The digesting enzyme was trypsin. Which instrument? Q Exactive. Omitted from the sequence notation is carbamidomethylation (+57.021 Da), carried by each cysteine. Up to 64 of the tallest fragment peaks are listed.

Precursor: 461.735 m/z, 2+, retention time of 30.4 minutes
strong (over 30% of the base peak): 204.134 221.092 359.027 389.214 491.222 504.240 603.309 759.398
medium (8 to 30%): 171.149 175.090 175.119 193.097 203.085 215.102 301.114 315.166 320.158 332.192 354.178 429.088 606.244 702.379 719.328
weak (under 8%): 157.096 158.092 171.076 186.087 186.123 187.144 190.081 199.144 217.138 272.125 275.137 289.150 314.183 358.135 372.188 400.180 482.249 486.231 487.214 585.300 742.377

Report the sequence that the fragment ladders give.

Neutral mass 921.455 Da (precursor m/z 461.735, 2+).

y series, C-terminal residue first, counted from water plus a proton (19.018):
y2 204.134: +185.116 = a gap that fits G + K (order open)
y3 332.192: +128.058 = Q
y4 389.214: +57.022 = G
y5 504.240: +115.026 = D
y6 603.309: +99.069 = V
y7 702.379: +99.070 = V
y8 759.398: +57.019 = G
Subtract the last y ion from the whole peptide (MH+): 163.06 = Y

b series, reading in from the N-terminus, initial value a proton (1.007):
b2 221.092: +220.085 = a gap that fits G + Y (order open)
b3 320.158: +99.066 = V
b 719.328: +399.170 = an open gap
MH+ less water exceeds the last b ion by 185.12, corresponding to a gap that fits G + K (order open)

What the steps support is YGVVDGQ[185.116]; they leave the rest open.

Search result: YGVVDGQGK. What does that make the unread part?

GK weighs 185.116, for the gap of 185.116.
Whole peptide: calculated 921.456 Da, measured 921.455.

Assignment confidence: high
Assigned peaks: 204.134: y_2, 332.192: y_3, 389.214: y_4, 504.240: y_5, 603.309: y_6, 702.379: y_7, 759.398: y_8, 221.092: b_2, 320.158: b_3, 719.328: b_7, 186.123: y_2-H2O, 314.183: y_3-H2O, 315.166: y_3-NH3, 372.188: y_4-NH3, 486.231: y_5-H2O, 487.214: y_5-NH3, 585.300: y_6-H2O, 742.377: y_8-NH3, 193.097: a_2, 157.096: int(GV), 158.092: int(GQ-CO), 171.149: int(VV-CO), 186.087: int(GQ), 199.144: int(VV), 215.102: int(VD), 272.125: int(VDG), 301.114: int(DGQ), 358.135: int(DGQG), 400.180: int(VDGQ)